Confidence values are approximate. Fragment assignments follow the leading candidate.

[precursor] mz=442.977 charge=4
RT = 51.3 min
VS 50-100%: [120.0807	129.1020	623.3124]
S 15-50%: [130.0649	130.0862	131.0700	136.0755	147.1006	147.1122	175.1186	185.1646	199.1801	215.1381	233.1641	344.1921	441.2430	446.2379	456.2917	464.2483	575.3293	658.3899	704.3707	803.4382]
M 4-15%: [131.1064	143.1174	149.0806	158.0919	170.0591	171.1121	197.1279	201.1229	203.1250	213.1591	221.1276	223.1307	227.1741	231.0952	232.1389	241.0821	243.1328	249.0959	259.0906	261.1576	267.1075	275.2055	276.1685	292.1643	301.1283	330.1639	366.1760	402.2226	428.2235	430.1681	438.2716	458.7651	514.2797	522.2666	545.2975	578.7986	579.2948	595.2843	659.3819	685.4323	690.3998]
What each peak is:
ion	m/z
y1 +K	147.11
y2 +K	275.21
y3 +Y	438.27
y4 +H	575.33
y5 +E	704.37
y6 +V	803.44
y6(2+)	402.22
y7(2+) +L	458.77
b2 +KF	276.17
b4 +ST	464.25
b5 +M	595.28
y1-H2O	129.10
y1-NH3	130.09
y8-H2O(2+)	514.28
y9-H2O(2+)	578.80
y9-NH3(2+)	579.29
b4-H2O	446.24
internal VEH	366.18
internal EHY	430.17
imm F	120.08
imm Y	136.08
Top candidate: KFSTMEELVEHYKK [0.99]
Bond coverage: 10 of 13 | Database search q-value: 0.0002 | Neutral mass: 1767.879 Da | Stretches of unproven order: K1-F2, S3-T4

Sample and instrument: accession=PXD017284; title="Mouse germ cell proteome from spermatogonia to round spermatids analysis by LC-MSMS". The material is from Mus musculus. Sample details: material: male germ cells; fraction: fraction 4. Proteins were cut into peptides with trypsin. Fragmentation was carried out by HCD, with Q Exactive HF as the instrument.